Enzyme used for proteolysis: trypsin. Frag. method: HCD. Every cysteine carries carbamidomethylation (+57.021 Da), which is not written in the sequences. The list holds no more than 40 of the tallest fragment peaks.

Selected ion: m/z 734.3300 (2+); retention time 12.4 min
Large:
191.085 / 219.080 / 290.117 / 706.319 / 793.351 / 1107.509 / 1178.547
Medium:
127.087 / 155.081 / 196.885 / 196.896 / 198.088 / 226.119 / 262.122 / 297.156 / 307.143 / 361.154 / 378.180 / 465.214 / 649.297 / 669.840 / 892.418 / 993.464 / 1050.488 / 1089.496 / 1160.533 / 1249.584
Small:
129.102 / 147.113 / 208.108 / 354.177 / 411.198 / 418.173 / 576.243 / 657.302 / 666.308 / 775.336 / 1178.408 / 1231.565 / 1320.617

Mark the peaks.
{"147.11": "y1", "307.14": "y2", "378.18": "y3", "465.21": "y4", "649.30": "y6", "706.32": "y7", "793.35": "y8", "892.42": "y9", "993.46": "y10", "1050.49": "y11", "1107.51": "y12", "1178.55": "y13", "1249.58": "y14", "1320.62": "y15", "219.08": "b2", "290.12": "b3", "361.15": "b4", "418.17": "b5", "576.24": "b7", "129.10": "y1-18", "775.34": "y8-18", "1089.50": "y12-18", "1160.53": "y13-18", "1231.57": "y14-18", "155.08": "b2-64", "226.12": "b3-64", "297.16": "b4-64", "354.18": "b5-64", "411.20": "b6-64", "657.30": "b8-18", "191.09": "a2", "262.12": "a3"}

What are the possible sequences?
  M(ox)AAAGGTVSGPSSACK [confident, 99%]

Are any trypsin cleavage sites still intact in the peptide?
No missed cleavages.